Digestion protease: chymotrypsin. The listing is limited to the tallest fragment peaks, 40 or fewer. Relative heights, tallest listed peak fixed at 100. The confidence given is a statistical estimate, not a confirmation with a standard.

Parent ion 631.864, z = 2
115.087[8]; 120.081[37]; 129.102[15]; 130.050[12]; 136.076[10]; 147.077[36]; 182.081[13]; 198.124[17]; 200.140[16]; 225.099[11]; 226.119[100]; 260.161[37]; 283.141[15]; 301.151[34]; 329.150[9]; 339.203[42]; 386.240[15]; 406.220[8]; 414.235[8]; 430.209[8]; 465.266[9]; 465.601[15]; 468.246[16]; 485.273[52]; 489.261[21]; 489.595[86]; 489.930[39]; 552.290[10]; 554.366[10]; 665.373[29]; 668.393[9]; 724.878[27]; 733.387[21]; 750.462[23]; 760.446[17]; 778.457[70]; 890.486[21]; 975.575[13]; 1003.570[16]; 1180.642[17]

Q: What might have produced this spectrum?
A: HSKAQLIPQLQ, 0.99

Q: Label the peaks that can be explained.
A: 147.077 y1+ | 260.161 y2+ | 485.273 y4+ | 225.099 b2+ | 552.290 b5+ | 665.373 b6+ | 778.457 b7+ | 1003.570 b9+ | 130.050 y1-NH3+ | 468.246 y4-NH3+ | 406.220 b4-H2O+ | 760.446 b7-H2O+ | 750.462 a7+ | 975.575 a9+ | 339.203 int. IPQ

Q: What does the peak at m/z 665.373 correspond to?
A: m/z 665.373 is identified as b6+, representing the first 6 residues (HSKAQL), charge 1+.

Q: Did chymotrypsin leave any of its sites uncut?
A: n = 2; after L6 and L10.